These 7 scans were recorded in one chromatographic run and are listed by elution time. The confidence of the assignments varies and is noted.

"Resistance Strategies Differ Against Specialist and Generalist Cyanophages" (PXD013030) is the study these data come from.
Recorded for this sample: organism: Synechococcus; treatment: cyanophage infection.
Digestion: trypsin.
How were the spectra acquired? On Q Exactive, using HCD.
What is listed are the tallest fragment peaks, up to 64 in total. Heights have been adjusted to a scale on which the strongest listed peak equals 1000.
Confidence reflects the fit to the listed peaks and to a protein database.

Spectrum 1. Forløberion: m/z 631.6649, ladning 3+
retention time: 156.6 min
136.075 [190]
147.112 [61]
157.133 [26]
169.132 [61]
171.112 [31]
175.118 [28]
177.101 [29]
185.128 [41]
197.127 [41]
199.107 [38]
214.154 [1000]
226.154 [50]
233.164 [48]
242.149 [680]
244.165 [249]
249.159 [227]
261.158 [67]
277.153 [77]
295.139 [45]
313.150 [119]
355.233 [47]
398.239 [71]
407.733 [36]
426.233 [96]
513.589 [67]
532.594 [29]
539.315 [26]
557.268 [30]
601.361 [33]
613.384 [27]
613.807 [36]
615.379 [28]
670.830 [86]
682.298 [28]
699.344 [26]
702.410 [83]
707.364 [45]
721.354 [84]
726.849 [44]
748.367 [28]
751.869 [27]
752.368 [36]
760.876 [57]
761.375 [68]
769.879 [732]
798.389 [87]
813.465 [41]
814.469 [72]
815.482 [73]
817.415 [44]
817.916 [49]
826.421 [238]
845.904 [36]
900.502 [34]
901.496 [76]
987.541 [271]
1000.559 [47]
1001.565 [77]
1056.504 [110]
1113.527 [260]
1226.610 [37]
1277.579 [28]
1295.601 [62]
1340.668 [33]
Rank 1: none found

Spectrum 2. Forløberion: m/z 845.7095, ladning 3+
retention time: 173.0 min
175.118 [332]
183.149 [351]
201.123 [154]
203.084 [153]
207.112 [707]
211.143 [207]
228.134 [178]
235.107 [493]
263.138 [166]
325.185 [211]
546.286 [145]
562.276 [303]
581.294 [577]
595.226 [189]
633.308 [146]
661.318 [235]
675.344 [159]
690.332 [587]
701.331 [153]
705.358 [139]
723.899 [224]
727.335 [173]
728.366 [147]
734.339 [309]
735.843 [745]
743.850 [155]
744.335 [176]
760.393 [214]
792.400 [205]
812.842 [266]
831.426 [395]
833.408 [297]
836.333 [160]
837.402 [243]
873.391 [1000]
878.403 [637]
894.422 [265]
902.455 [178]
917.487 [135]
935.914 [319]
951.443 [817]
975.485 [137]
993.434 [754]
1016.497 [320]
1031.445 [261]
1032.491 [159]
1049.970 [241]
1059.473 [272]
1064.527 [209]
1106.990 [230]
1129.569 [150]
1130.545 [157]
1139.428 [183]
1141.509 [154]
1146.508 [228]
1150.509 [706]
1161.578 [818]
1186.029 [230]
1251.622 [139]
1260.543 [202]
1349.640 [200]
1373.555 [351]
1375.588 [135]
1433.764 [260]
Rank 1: YASNLDDGPDHGMPLGGFGAGC[+57.0215]LGR with an M+1 precursor
Conf.: firm, 99%
Elemental formula: C107H160N32O36S2
Calculated monoisotopic mass: 2533.1114 Da
Intensity explained: 53%
Peak annotations:
175.118 [332] = y1
183.149 [351] = internal PL-28
201.123 [154] = ?
203.084 [153] = ?
207.112 [707] = a2
211.143 [207] = internal PL
228.134 [178] = internal NL
235.107 [493] = b2
263.138 [166] = ?
325.185 [211] = internal PLGG
546.286 [145] = ?
562.276 [303] = y5
581.294 [577] = y12^2+
595.226 [189] = ?
633.308 [146] = y6
661.318 [235] = ?
675.344 [159] = ?
690.332 [587] = y7
701.331 [153] = ?
705.358 [139] = ?
723.899 [224] = ?
727.335 [173] = ?
728.366 [147] = ?
734.339 [309] = ?
735.843 [745] = ?
743.850 [155] = y15^2+
744.335 [176] = ?
760.393 [214] = ?
792.400 [205] = ?
812.842 [266] = ?
831.426 [395] = ?
833.408 [297] = ?
836.333 [160] = b8
837.402 [243] = y8
873.391 [1000] = ?
878.403 [637] = y18^2+
894.422 [265] = y9
902.455 [178] = ?
917.487 [135] = ?
935.914 [319] = y19^2+
951.443 [817] = y10
975.485 [137] = ?
993.434 [754] = y20^2+
1016.497 [320] = ?
1031.445 [261] = ?
1032.491 [159] = ?
1049.970 [241] = y21^2+
1059.473 [272] = ?
1064.527 [209] = y11
1106.990 [230] = y22^2+
1129.569 [150] = ?
1130.545 [157] = ?
1139.428 [183] = ?
1141.509 [154] = y23-18^2+
1146.508 [228] = ?
1150.509 [706] = y23^2+
1161.578 [818] = y12
1186.029 [230] = y24^2+
1251.622 [139] = ?
1260.543 [202] = ?
1349.640 [200] = y14
1373.555 [351] = ?
1375.588 [135] = ?
1433.764 [260] = ?

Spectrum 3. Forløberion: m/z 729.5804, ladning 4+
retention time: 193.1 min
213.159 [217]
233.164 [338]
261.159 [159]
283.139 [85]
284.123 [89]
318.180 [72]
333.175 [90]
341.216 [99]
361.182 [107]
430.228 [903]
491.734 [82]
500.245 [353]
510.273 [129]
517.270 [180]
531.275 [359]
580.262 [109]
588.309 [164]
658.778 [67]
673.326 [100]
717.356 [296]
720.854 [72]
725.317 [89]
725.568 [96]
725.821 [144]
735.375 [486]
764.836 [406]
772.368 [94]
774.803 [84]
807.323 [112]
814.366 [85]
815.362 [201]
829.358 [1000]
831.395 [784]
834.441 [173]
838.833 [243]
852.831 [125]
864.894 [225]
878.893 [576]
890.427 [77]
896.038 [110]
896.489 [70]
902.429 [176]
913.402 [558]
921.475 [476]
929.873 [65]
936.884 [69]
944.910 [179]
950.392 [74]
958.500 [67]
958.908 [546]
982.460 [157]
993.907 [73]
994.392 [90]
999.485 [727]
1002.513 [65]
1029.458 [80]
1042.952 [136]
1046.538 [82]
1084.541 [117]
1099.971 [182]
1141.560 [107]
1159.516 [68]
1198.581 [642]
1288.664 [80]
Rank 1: VLQAFQYVQSNPDEVC[+57.0215]PANWTPGEK + a potassium ion in place of a proton (+37.956 Da) (site open)
Conf.: tentative, 40%
Peak annotations:
213.159 [217] = b2
233.164 [338] = ?
261.159 [159] = ?
283.139 [85] = internal PAN
284.123 [89] = internal PGE
318.180 [72] = ?
333.175 [90] = y3
341.216 [99] = b3
361.182 [107] = ?
430.228 [903] = y4
491.734 [82] = y9-17^2+
500.245 [353] = y9^2+
510.273 [129] = ?
517.270 [180] = ?
531.275 [359] = y5
580.262 [109] = y10^2+
588.309 [164] = ?
658.778 [67] = ?
673.326 [100] = ?
717.356 [296] = y6
720.854 [72] = ?
725.317 [89] = precursor-17^4+
725.568 [96] = precursor-17^4+ isotope
725.821 [144] = precursor-17^4+ 2nd isotope
735.375 [486] = ?
764.836 [406] = ?
772.368 [94] = ?
774.803 [84] = ?
807.323 [112] = ?
814.366 [85] = y7-17
815.362 [201] = ?
829.358 [1000] = ?
831.395 [784] = y7
834.441 [173] = ?
838.833 [243] = ?
852.831 [125] = ?
864.894 [225] = ?
878.893 [576] = ?
890.427 [77] = ?
896.038 [110] = ?
896.489 [70] = ?
902.429 [176] = y8
913.402 [558] = ?
921.475 [476] = ?
929.873 [65] = ?
936.884 [69] = ?
944.910 [179] = ?
950.392 [74] = ?
958.500 [67] = ?
958.908 [546] = ?
982.460 [157] = y9-17
993.907 [73] = ?
994.392 [90] = ?
999.485 [727] = y9
1002.513 [65] = ?
1029.458 [80] = ?
1042.952 [136] = ?
1046.538 [82] = ?
1084.541 [117] = ?
1099.971 [182] = ?
1141.560 [107] = ?
1159.516 [68] = y10
1198.581 [642] = ?
1288.664 [80] = ?

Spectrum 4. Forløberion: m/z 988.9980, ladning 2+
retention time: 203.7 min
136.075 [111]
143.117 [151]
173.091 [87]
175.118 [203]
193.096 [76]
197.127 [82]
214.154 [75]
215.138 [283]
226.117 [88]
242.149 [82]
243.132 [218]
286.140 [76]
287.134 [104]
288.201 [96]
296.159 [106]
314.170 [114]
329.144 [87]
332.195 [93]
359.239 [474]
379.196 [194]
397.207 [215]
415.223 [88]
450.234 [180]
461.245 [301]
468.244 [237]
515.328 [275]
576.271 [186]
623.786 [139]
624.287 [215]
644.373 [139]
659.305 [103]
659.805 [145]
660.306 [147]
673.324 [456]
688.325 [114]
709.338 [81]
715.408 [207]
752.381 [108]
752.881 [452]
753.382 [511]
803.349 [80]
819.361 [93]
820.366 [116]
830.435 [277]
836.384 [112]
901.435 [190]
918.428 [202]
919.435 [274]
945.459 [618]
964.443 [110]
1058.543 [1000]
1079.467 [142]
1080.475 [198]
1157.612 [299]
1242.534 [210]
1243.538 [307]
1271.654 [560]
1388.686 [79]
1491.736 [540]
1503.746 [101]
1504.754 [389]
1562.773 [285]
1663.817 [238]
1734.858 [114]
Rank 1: unknown

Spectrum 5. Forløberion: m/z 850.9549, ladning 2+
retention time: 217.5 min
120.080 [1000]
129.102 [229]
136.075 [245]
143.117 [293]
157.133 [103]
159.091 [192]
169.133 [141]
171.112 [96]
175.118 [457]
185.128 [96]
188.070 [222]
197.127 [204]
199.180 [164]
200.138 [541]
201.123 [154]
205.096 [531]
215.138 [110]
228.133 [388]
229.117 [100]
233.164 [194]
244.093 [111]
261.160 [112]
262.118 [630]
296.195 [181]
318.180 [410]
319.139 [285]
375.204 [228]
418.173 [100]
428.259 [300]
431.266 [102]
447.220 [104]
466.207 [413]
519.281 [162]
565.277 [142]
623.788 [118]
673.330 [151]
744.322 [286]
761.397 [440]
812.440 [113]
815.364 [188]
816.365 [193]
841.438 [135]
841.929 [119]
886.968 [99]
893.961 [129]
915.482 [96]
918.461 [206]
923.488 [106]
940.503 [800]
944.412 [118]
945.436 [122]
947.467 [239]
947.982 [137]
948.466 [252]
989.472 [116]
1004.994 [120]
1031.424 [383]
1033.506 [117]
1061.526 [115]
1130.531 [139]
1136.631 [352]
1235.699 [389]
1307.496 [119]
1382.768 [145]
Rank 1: KLIDQDQVPVVFGGW
Conf.: firm, 99%
Elemental formula: C80H121N19O22
Calculated monoisotopic mass: 1699.8934 Da
Mass error: +1.1 ppm
Intensity explained: 40%
Peak annotations:
120.080 [1000] = Imm-F
129.102 [229] = ?
136.075 [245] = ?
143.117 [293] = ?
157.133 [103] = ?
159.091 [192] = Imm-W
169.133 [141] = ?
171.112 [96] = ?
175.118 [457] = ?
185.128 [96] = ?
188.070 [222] = ?
197.127 [204] = ?
199.180 [164] = ?
200.138 [541] = ?
201.123 [154] = ?
205.096 [531] = y1
215.138 [110] = ?
228.133 [388] = ?
229.117 [100] = ?
233.164 [194] = ?
244.093 [111] = ?
261.160 [112] = ?
262.118 [630] = y2
296.195 [181] = internal VPV
318.180 [410] = ?
319.139 [285] = y3
375.204 [228] = ?
418.173 [100] = ?
428.259 [300] = ?
431.266 [102] = ?
447.220 [104] = ?
466.207 [413] = y4
519.281 [162] = b9^2+
565.277 [142] = y5
623.788 [118] = ?
673.330 [151] = ?
744.322 [286] = ?
761.397 [440] = y7
812.440 [113] = ?
815.364 [188] = ?
816.365 [193] = ?
841.438 [135] = b7
841.929 [119] = ?
886.968 [99] = ?
893.961 [129] = ?
915.482 [96] = ?
918.461 [206] = ?
923.488 [106] = b8-17
940.503 [800] = b8
944.412 [118] = ?
945.436 [122] = ?
947.467 [239] = ?
947.982 [137] = ?
948.466 [252] = ?
989.472 [116] = ?
1004.994 [120] = ?
1031.424 [383] = ?
1033.506 [117] = ?
1061.526 [115] = ?
1130.531 [139] = ?
1136.631 [352] = b10
1235.699 [389] = b11
1307.496 [119] = ?
1382.768 [145] = b12

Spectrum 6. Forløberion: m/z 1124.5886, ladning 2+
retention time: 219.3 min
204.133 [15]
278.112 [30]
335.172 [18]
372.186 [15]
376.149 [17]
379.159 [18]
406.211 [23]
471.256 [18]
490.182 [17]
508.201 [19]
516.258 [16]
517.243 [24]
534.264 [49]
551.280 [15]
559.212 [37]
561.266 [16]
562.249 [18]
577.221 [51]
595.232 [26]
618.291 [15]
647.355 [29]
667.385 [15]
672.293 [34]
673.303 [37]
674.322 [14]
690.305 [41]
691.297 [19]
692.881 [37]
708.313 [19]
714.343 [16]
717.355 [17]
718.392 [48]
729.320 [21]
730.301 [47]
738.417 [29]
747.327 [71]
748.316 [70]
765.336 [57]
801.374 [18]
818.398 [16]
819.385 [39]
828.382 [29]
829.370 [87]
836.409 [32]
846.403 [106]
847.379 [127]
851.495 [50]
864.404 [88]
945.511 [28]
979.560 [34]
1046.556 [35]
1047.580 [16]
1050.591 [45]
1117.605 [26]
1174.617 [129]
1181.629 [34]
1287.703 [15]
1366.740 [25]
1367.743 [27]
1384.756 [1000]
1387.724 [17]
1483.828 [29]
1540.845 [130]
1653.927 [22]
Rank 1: ETYNSLGVPIGATVQAIQAMK[+57.0215]
Conf.: tentative, 60%
Alternatives: ETYNSLGVPIGATVQAIQAM[+57.0215]K [speculative, 15%]
The fragments leave the site open.
Peak annotations for the leading candidate:
204.133 [15] = y1
278.112 [30] = internal YN
335.172 [18] = y2
372.186 [15] = internal NSLG
376.149 [17] = b3-18
379.159 [18] = internal TYN
406.211 [23] = y3
471.256 [18] = ?
490.182 [17] = ?
508.201 [19] = b4
516.258 [16] = y4-18
517.243 [24] = y4-17
534.264 [49] = y4
551.280 [15] = ?
559.212 [37] = ?
561.266 [16] = ?
562.249 [18] = ?
577.221 [51] = b5-18
595.232 [26] = b5
618.291 [15] = ?
647.355 [29] = y5
667.385 [15] = ?
672.293 [34] = ?
673.303 [37] = ?
674.322 [14] = ?
690.305 [41] = b6-18
691.297 [19] = b6-17
692.881 [37] = y13^2+
708.313 [19] = b6
714.343 [16] = ?
717.355 [17] = ?
718.392 [48] = y6
729.320 [21] = ?
730.301 [47] = ?
738.417 [29] = ?
747.327 [71] = b7-18
748.316 [70] = b7-17
765.336 [57] = b7
801.374 [18] = ?
818.398 [16] = ?
819.385 [39] = ?
828.382 [29] = ?
829.370 [87] = ?
836.409 [32] = a8
846.403 [106] = b8-18
847.379 [127] = b8-17
851.495 [50] = ?
864.404 [88] = b8
945.511 [28] = y8
979.560 [34] = ?
1046.556 [35] = y9
1047.580 [16] = ?
1050.591 [45] = ?
1117.605 [26] = y10
1174.617 [129] = y11
1181.629 [34] = ?
1287.703 [15] = y12
1366.740 [25] = y13-18
1367.743 [27] = y13-17
1384.756 [1000] = y13
1387.724 [17] = ?
1483.828 [29] = y14
1540.845 [130] = y15
1653.927 [22] = y16

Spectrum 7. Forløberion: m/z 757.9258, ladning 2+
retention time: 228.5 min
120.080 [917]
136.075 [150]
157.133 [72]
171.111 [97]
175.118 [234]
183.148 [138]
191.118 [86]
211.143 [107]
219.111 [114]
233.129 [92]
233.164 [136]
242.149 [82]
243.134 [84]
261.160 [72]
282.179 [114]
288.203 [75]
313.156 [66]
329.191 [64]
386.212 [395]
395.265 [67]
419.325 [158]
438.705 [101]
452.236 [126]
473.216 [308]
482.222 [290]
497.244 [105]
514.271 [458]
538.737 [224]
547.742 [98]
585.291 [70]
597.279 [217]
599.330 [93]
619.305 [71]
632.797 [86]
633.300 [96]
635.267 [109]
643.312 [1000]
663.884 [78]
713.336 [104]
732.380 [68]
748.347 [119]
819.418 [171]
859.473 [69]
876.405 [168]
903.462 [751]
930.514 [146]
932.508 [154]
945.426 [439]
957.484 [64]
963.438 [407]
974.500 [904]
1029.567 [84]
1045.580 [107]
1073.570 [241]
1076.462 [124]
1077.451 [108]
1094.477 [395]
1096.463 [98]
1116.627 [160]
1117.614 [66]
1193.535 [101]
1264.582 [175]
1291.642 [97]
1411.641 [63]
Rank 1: STPIALLSLIDTDR
Conf.: good, 90%
Elemental formula: C66H115N17O23
Calculated monoisotopic mass: 1513.8352 Da
Mass error: +1.2 ppm
Intensity explained: 9%
Peak annotations:
120.080 [917] = ?
136.075 [150] = ?
157.133 [72] = ?
171.111 [97] = ?
175.118 [234] = y1
183.148 [138] = ?
191.118 [86] = ?
211.143 [107] = ?
219.111 [114] = ?
233.129 [92] = ?
233.164 [136] = ?
242.149 [82] = ?
243.134 [84] = ?
261.160 [72] = ?
282.179 [114] = ?
288.203 [75] = ?
313.156 [66] = ?
329.191 [64] = ?
386.212 [395] = ?
395.265 [67] = ?
419.325 [158] = ?
438.705 [101] = ?
452.236 [126] = ?
473.216 [308] = ?
482.222 [290] = ?
497.244 [105] = ?
514.271 [458] = ?
538.737 [224] = ?
547.742 [98] = ?
585.291 [70] = ?
597.279 [217] = ?
599.330 [93] = ?
619.305 [71] = y5
632.797 [86] = ?
633.300 [96] = ?
635.267 [109] = ?
643.312 [1000] = ?
663.884 [78] = y12^2+
713.336 [104] = ?
732.380 [68] = y6
748.347 [119] = ?
819.418 [171] = y7
859.473 [69] = ?
876.405 [168] = ?
903.462 [751] = ?
930.514 [146] = ?
932.508 [154] = y8
945.426 [439] = ?
957.484 [64] = ?
963.438 [407] = ?
974.500 [904] = ?
1029.567 [84] = ?
1045.580 [107] = y9
1073.570 [241] = ?
1076.462 [124] = ?
1077.451 [108] = ?
1094.477 [395] = ?
1096.463 [98] = ?
1116.627 [160] = y10
1117.614 [66] = ?
1193.535 [101] = ?
1264.582 [175] = ?
1291.642 [97] = ?
1411.641 [63] = ?